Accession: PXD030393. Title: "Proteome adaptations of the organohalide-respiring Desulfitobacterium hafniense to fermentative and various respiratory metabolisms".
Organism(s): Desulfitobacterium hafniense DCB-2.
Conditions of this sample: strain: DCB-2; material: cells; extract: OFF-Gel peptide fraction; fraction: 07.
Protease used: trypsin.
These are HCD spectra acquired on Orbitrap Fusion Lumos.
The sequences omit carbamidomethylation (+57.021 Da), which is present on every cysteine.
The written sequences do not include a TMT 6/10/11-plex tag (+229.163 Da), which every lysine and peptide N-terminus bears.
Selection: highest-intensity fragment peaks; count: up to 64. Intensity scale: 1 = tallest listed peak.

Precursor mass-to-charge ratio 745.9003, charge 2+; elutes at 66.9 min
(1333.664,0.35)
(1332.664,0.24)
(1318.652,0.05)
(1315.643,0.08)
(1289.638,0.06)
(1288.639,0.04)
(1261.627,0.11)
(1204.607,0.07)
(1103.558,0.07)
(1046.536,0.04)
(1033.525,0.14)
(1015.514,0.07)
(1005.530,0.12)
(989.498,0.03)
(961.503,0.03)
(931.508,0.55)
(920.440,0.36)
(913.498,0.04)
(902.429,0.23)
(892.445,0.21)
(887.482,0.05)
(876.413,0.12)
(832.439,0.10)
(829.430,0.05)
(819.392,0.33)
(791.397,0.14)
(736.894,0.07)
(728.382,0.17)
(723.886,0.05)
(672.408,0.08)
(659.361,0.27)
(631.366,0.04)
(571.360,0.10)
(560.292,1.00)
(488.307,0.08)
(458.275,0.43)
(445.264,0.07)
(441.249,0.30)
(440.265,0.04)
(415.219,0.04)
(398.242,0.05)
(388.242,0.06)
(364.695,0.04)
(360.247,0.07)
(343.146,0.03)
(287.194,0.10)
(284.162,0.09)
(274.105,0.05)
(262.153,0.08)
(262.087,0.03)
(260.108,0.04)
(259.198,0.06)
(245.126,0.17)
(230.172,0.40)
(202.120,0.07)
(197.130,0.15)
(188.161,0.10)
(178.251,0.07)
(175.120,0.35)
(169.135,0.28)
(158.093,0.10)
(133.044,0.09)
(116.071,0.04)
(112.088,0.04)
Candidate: GTGDVCTIPVSR
Chance of being right: 0.99
Mods: only the fixed ones
Elemental formula: C59[13C]4H108N17[15N]O21S
Calculated mass: 1489.7762 Da
Precursor error: +6.6 ppm
Cleavages seen: 10 of 11
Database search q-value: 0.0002
Protein: L-aspartate oxidase (Dhaf_0157, B8FZE2)
Residues: 528-539
Neutral mass: 1489.786 Da
Residues the ladder does not order: P9-V10
Peak identities:
(1333.664,0.35) [unknown]
(1332.664,0.24) [unknown]
(1318.652,0.05) [unknown]
(1315.643,0.08) [unknown]
(1289.638,0.06) [unknown]
(1288.639,0.04) [unknown]
(1261.627,0.11) [unknown]
(1204.607,0.07) [y11]
(1103.558,0.07) [y10]
(1046.536,0.04) [y9]
(1033.525,0.14) [b8]
(1015.514,0.07) [b8-H2O]
(1005.530,0.12) [a8]
(989.498,0.03) [unknown]
(961.503,0.03) [unknown]
(931.508,0.55) [y8]
(920.440,0.36) [b7]
(913.498,0.04) [y8-H2O]
(902.429,0.23) [b7-H2O]
(892.445,0.21) [a7]
(887.482,0.05) [unknown]
(876.413,0.12) [unknown]
(832.439,0.10) [y7]
(829.430,0.05) [unknown]
(819.392,0.33) [b6]
(791.397,0.14) [a6]
(736.894,0.07) [parent-H2O²⁺]
(728.382,0.17) [unknown]
(723.886,0.05) [unknown]
(672.408,0.08) [y6]
(659.361,0.27) [b5]
(631.366,0.04) [a5]
(571.360,0.10) [y5]
(560.292,1.00) [b4]
(488.307,0.08) [unknown]
(458.275,0.43) [y4]
(445.264,0.07) [b3]
(441.249,0.30) [y4-NH3]
(440.265,0.04) [y4-H2O]
(415.219,0.04) [unknown]
(398.242,0.05) [unknown]
(388.242,0.06) [b2]
(364.695,0.04) [unknown]
(360.247,0.07) [a2]
(343.146,0.03) [unknown]
(287.194,0.10) [b1]
(284.162,0.09) [int PVS]
(274.105,0.05) [int TGD]
(262.153,0.08) [y2]
(262.087,0.03) [int CT]
(260.108,0.04) [int VC]
(259.198,0.06) [a1]
(245.126,0.17) [y2-NH3]
(230.172,0.40) [intact tag]
(202.120,0.07) [unknown]
(197.130,0.15) [int PV]
(188.161,0.10) [unknown]
(178.251,0.07) [unknown]
(175.120,0.35) [y1]
(169.135,0.28) [int PV-CO]
(158.093,0.10) [y1-NH3]
(133.044,0.09) [imm C(cam)]
(116.071,0.04) [unknown]
(112.088,0.04) [imm R-NH3]